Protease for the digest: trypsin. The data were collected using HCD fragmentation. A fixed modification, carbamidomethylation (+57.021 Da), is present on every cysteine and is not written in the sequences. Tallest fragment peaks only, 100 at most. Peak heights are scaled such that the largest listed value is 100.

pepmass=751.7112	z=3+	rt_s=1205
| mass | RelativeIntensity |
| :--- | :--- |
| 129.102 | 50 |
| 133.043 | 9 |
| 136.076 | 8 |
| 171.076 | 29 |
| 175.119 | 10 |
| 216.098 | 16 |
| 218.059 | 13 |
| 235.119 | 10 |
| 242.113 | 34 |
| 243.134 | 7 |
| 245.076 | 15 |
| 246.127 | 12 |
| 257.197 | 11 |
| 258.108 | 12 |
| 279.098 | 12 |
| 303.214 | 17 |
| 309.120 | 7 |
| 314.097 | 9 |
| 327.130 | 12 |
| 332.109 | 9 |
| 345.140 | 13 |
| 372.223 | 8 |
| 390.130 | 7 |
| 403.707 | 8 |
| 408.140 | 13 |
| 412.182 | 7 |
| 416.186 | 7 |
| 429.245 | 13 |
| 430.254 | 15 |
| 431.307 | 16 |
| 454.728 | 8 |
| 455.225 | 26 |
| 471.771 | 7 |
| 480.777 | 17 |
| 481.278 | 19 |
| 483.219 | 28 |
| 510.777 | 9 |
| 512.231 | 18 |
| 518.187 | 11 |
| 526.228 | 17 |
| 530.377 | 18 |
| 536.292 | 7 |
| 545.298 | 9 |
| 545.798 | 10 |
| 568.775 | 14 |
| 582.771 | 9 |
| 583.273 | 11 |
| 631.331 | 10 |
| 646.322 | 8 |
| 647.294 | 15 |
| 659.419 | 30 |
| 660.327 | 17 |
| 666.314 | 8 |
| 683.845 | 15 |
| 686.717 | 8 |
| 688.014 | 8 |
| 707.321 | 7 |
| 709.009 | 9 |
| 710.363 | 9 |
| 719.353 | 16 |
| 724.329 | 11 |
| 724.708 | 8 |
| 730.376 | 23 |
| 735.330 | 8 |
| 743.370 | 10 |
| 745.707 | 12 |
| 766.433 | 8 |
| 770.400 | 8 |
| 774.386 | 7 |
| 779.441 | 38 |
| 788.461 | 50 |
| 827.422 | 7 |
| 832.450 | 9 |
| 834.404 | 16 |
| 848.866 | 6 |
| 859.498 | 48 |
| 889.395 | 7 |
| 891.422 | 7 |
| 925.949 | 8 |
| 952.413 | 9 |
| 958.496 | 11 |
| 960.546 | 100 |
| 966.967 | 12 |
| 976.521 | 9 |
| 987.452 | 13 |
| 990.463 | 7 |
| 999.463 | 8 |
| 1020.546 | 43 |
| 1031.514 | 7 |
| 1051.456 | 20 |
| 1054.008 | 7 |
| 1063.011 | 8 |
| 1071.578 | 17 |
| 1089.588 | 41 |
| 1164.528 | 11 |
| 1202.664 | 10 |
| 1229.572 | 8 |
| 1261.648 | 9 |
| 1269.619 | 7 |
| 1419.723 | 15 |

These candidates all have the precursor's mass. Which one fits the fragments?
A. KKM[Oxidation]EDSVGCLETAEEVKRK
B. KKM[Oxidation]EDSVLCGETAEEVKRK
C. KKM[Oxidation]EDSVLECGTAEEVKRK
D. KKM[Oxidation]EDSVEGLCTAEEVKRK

Choose A, KKM[Oxidation]EDSVGCLETAEEVKRK.

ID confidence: very strong, 99%
Explained peaks: 960.546 is y_8, 788.461 is y_6, 129.102 is b_2++, 859.498 is y_7, 1089.588 is y_9, 659.419 is y_5, 730.376 is parent-CH4SO+++, 1051.456 is b_9, 481.278 is y_8++ iso1, 530.377 is y_4, 526.228 is b_9++, 1071.578 is y_9-H2O, 480.777 is y_8++, 303.214 is y_2, 834.404 is b_7, 431.307 is y_3, 245.076 is int ED, 1419.723 is y_12, 647.294 is b_11++, 430.254 is y_7++, 987.452 is b_9-CH4SO, 218.059 is int GC, 745.707 is parent-H2O+++, 583.273 is b_10++ iso1, 724.329 is b_13-H2O++, 1164.528 is b_10, 257.197 is b_2, 1202.664 is y_10, 545.798 is y_9++ iso1, 582.771 is b_10++, 133.043 is immonium C(cam), 332.109 is int EDS, 710.363 is y_12++, 314.097 is int EDS-H2O, 709.009 is y_18+++, 545.298 is y_9++, 770.400 is b_7-CH4SO, 666.314 is y_17+++, 735.330 is b_6, 1063.011 is y_18++, 990.463 is y_17-NH3++, 243.134 is int LE, 1054.008 is b_18++, 827.422 is b_8-CH4SO, 891.422 is b_8, 536.292 is y_9-H2O++, 471.771 is y_8-H2O++